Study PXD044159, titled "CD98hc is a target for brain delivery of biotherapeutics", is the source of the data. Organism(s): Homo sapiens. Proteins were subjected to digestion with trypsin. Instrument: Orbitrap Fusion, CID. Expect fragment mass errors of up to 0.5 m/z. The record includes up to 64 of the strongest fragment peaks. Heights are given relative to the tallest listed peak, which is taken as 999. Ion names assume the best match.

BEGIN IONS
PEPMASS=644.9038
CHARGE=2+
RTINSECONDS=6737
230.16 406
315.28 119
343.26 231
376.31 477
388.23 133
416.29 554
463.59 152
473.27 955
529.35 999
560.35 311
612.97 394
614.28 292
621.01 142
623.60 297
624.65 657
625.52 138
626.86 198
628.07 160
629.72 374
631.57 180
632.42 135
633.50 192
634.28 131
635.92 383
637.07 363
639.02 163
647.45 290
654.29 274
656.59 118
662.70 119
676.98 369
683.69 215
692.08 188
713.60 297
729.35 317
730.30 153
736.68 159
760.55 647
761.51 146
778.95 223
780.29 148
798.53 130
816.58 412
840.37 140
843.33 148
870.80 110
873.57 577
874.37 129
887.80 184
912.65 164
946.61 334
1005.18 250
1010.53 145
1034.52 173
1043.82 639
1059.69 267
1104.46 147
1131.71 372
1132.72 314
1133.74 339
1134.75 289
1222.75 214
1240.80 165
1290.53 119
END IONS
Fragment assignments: y1 = 376.31, a1 = 388.23, b1 = 416.29, y2 = 473.27, b2 = 529.35, y3 = 560.35, precursor-H2O++ = 635.92, y4 = 647.45, b4 = 729.35, b4 isotope = 730.30, y5 = 760.55, y5 isotope = 761.51, b5-H2O = 798.53, b5 = 816.58, y6 = 873.57
Sequence: [TMT6plex]-WLLSSPK[TMT6plex] - 0.99
Modified residues: a TMT 6/10/11-plex tag on the N-terminus and a TMT 6/10/11-plex tag on K7; Precursor mass error: -2.0 ppm; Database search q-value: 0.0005; Neutral mass: 1287.793 Da; Residues whose order the peaks leave open: none